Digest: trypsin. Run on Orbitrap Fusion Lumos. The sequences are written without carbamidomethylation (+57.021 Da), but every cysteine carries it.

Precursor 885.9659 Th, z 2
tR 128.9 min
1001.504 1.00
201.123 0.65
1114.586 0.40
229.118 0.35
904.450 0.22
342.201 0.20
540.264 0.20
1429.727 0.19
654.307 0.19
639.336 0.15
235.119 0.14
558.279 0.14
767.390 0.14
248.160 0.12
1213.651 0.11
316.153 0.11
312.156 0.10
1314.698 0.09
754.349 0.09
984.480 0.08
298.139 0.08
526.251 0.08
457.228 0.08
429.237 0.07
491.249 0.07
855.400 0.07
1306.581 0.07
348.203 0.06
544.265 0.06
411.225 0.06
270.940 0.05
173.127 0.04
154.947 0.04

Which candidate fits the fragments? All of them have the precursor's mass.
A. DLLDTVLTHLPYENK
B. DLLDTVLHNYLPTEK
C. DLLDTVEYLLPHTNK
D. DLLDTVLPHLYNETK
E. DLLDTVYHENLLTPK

Pick D, DLLDTVLPHLYNETK.

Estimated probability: 99%
Labelled peaks: y2 248.16, y4 491.25, y5 654.31, y6 767.39, y7 904.45, y8 1001.50, y9 1114.59, y10 1213.65, y11 1314.70, y12 1429.73, b2 229.12, b3 342.20, b4 457.23, b5 558.28, y8-NH3 984.48, b5-H2O 540.26, b6-H2O 639.34, a2 201.12, PH internal 235.12, LPH internal 348.20, PHLYNE internal 754.35